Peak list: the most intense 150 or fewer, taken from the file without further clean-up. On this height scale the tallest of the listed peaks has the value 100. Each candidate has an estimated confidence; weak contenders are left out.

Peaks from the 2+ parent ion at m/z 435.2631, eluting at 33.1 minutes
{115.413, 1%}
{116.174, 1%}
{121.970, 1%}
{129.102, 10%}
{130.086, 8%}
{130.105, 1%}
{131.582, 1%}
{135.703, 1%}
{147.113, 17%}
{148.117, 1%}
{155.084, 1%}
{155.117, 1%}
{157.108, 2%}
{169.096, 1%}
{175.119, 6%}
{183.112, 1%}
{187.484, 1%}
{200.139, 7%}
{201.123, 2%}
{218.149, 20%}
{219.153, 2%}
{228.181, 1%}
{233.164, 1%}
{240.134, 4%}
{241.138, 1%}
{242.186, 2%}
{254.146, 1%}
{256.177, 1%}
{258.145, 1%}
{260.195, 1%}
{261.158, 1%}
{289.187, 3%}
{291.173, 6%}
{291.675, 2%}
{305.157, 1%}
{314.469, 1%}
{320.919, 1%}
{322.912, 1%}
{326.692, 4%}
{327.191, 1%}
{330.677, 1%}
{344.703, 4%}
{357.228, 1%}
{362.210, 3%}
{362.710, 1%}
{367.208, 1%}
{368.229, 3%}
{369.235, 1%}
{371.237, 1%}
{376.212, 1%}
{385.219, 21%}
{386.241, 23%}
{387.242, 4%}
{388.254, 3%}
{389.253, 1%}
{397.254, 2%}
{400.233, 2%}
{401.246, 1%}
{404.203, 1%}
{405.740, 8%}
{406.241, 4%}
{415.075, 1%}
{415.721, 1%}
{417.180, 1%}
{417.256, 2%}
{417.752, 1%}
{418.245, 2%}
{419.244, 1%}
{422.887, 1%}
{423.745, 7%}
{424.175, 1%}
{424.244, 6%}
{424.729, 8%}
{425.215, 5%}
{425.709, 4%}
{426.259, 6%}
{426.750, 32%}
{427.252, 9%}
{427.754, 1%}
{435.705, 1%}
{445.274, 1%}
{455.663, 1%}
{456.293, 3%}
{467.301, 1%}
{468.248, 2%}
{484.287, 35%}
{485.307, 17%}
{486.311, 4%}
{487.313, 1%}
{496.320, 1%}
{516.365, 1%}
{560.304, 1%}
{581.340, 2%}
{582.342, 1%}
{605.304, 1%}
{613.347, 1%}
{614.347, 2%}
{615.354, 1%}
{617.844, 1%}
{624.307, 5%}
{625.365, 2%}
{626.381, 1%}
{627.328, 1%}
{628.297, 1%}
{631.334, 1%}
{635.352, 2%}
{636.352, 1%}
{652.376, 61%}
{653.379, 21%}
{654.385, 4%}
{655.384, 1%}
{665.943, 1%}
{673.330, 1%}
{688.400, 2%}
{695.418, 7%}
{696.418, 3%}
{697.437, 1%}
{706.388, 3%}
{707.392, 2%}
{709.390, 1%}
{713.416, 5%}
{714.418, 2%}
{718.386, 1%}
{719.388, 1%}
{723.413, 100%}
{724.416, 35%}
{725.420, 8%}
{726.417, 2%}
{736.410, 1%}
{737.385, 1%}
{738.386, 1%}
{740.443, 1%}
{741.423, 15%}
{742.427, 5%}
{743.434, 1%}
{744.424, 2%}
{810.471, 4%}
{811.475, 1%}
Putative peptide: RVEVPAAK (0.99)
Mass error: -1.6 ppm; Backbone bonds with an ion: 7 of 7; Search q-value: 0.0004; Neutral mass: 868.512 Da
Peak labels:
129.102  y1-18
130.086  y1-17
130.105  y1-18+i
147.113  y1
148.117  y1+i
169.096  internal PA
200.139  y2-18
201.123  y2-17
218.149  y2
219.153  y2+i
228.181  a2
240.134  internal PAA
241.138  internal PAA+i
256.177  b2
289.187  y3
291.173  b5^2
291.675  b5^2+i
326.692  b6^2
327.191  b6^2+i
357.228  a3
362.210  b7^2
362.710  b7^2+i
367.208  b3-18
368.229  y4-18
369.235  y4-18+i
385.219  b3
386.241  y4
387.242  y4+i
426.259  prec-18^2
426.750  prec-17^2
427.252  prec-17^2+i
427.754  prec-17^2+2i
456.293  a4
484.287  b4
485.307  y5
486.311  y5+i
487.313  y5+2i
581.340  b5
582.342  b5+i
614.347  y6
615.354  y6+i
635.352  b6-17
636.352  b6-17+i
652.376  b6
653.379  b6+i
654.385  b6+2i
655.384  b6+3i
695.418  a7
696.418  a7+i
706.388  b7-17
707.392  b7-17+i
713.416  y7
714.418  y7+i
723.413  b7
724.416  b7+i
725.420  b7+2i
726.417  b7+3i

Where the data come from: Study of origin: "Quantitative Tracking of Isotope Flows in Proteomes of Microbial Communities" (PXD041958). Sample conditions: organism: acid mine drainage microbial community; material: biofilm; time: time point 0; setting: laboratory bioreactor, 40 °C, aerobic. Enzymatic digestion was performed using trypsin. Fragmentation by CID; spectra measured on LTQ Orbitrap Velos.